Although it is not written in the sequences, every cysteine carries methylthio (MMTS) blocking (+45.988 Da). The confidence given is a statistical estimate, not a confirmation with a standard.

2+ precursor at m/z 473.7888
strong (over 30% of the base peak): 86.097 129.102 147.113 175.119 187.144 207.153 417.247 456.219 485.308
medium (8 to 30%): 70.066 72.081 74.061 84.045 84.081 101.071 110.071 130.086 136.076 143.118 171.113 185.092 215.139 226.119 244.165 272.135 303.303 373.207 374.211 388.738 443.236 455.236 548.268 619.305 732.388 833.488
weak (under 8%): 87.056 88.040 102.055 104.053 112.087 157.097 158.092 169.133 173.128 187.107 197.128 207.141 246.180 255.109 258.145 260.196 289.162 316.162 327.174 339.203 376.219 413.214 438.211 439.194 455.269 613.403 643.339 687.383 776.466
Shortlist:
1. IGYKPQLK [99%]
Calculated mass: 945.5648 Da
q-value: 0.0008
Source protein: Anaphase-promoting complex subunit CDC26 (Cdc26, Q99JP4)
Order taken from the database: P5-Q6
Assignments: 147.113 y(1); 260.196 y(2); 485.308 y(4); 613.403 y(5); 776.466 y(6); 388.738 y(6)²⁺; 833.488 y(7); 417.247 y(7)²⁺; 171.113 b(2); 687.383 b(6); 129.102 y(1)-H2O; 130.086 y(1)-NH3; 316.162 b(3)-H2O; 143.118 a(2); 339.203 int. PQL; 70.066 immonium P; 84.045 immonium Q-NH3; 84.081 immonium K-NH3; 86.097 immonium L/I; 101.071 immonium Q; 136.076 immonium Y
Apparently also in the isolation window: TLLAGDTQK (2+), giving 215.139 b(2); 376.219 y(3); 548.268 y(5); 619.305 y(6); 732.388 y(7)

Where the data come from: This one is from Mus musculus. The sample: strain: TSGFP trophoblast stem cell line; material: trophoblast stem cells; genotype: Tbl1x-3xFlag overexpression; treatment: PD0325901; dose: 3 µM; extract: anti-FLAG co-immunoprecipitation of nuclear extract, on-bead digest; method: Q Exactive HF. Proteins were cut into peptides with trypsin. These are HCD spectra.